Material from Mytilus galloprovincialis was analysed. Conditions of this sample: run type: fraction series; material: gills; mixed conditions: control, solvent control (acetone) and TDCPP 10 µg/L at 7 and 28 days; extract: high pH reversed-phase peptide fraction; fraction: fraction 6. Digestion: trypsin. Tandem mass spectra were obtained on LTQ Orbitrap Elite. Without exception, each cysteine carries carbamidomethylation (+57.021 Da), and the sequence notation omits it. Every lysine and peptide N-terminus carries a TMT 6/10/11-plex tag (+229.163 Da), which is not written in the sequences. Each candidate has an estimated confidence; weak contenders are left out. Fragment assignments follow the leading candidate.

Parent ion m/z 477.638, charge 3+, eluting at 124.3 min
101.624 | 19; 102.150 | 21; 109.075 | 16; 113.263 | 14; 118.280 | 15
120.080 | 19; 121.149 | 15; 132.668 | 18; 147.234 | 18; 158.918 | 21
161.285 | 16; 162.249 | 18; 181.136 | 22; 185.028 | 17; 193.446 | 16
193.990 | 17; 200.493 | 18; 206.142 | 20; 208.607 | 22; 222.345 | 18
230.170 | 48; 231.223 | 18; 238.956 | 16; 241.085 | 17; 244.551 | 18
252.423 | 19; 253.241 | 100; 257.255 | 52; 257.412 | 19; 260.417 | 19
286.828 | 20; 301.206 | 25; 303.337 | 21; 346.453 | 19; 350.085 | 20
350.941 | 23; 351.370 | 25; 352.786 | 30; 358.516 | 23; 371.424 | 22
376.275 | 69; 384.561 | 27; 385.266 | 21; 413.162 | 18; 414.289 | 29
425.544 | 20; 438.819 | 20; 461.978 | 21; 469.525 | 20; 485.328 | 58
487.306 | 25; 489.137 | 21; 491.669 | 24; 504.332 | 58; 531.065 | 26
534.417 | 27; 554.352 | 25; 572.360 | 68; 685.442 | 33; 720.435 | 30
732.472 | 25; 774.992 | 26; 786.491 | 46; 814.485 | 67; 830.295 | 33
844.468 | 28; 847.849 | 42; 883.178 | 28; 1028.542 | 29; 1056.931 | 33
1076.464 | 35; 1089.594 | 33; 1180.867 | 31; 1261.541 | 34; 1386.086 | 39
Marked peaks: 230.17 = cleaved tag, 301.21 = b1, 376.28 = y1, 414.29 = b2, 485.33 = b3, 487.31 = y2-NH3, 504.33 = y2, 554.35 = b4-H2O, 572.36 = b4, 685.44 = b5, 786.49 = a6, 814.49 = b6
Peptide call: AIASLEIQK (confident)
Modified residues: only the fixed ones | Monoisotopic mass: 1429.8910 Da | Explained intensity: 26% | Bond coverage: 8 of 8 | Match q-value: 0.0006 | Residues the ladder does not order: none